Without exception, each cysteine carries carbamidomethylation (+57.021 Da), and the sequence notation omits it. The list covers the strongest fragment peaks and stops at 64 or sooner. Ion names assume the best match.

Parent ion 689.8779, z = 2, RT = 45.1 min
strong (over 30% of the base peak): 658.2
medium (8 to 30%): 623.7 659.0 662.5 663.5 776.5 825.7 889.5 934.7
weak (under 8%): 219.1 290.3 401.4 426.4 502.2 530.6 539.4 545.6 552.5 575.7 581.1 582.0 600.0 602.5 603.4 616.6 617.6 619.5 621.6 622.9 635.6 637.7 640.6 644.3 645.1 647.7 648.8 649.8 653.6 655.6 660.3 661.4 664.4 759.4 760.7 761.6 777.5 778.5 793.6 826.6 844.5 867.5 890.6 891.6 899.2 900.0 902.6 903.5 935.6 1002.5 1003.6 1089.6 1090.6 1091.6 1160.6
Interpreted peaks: 219.1 b2, 662.5 y5, 759.4 y6-17, 776.5 y6, 777.5 y6 isotope, 889.5 y7, 890.6 y7 isotope, 1002.5 y8, 1003.6 y8 isotope, 1089.6 y9, 1090.6 y9 isotope, 1160.6 y10
Possible peptides:
- M[+15.9949]AASLLNPYVKR [99%]
Theoretical neutral mass: 1377.7439 Da
Intensity explained: 21%
Cleavages seen: 6 of 11
Observed mass: 1377.741 Da

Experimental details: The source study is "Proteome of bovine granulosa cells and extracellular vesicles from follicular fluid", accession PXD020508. Sample organism: Bos taurus. Recorded for this sample: material: granulosa cells; setting: small antral follicles 3-6 mm; extract: SDS-PAGE 10 bands, in-gel trypsin digest. Digest: trypsin. MS instrument: LTQ Orbitrap Velos. Fragments were measured at unit resolution, so match them within 0.5 m/z.